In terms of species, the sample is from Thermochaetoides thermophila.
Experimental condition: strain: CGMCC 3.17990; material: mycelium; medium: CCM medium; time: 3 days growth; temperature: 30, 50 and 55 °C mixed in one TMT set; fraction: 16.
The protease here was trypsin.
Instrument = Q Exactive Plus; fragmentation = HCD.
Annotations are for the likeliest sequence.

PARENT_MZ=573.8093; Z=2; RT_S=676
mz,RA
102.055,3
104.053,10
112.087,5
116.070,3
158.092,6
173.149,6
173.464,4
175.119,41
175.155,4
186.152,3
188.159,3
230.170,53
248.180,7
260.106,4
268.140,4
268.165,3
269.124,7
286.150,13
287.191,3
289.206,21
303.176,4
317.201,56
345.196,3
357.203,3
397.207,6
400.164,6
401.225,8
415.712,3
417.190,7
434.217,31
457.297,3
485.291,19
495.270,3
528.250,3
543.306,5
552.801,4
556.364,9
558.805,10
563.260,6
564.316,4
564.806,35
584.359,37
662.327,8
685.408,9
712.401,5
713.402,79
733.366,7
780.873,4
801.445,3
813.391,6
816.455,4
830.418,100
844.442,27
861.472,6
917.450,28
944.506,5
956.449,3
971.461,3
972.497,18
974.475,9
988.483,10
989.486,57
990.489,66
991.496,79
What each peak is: y7 at 830.418, b5 at 713.402, b1 at 317.201, cleaved tag at 230.170, y1 at 175.119, b4 at 584.359, prec-H2O^2 at 564.806, y3 at 434.217, b6 at 844.442, a1 at 289.206, b3 at 485.291, b7 at 972.497, y2-NH3 at 286.150, Imm-M at 104.053, a5 at 685.408, a4 at 556.364, y5 at 662.327, y3-NH3 at 417.190, y6 at 733.366, y7-NH3 at 813.391, PAVE internal at 397.207, y1-NH3 at 158.092, y4 at 563.260, a7 at 944.506, Imm-R-NH3 at 112.087, MQ internal at 260.106, y2 at 303.176, y7^2 at 415.712, a3 at 457.297, PAV internal at 268.165, Imm-E at 102.055, PAVEM internal at 528.250
Best hit: [+229.1629]-SPAVEMQR (very strong)
Molecular formula: C45[13C]4H84N13[15N]O15S
Theoretical neutral mass: 1145.6066 Da
Share of listed intensity explained: 64%
Bond coverage: 7 of 7
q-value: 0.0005
From protein: Large ribosomal subunit protein mL45 (CTHT_0011970, G0S113)
Protein positions: 61-68
Precursor neutral mass: 1145.604 Da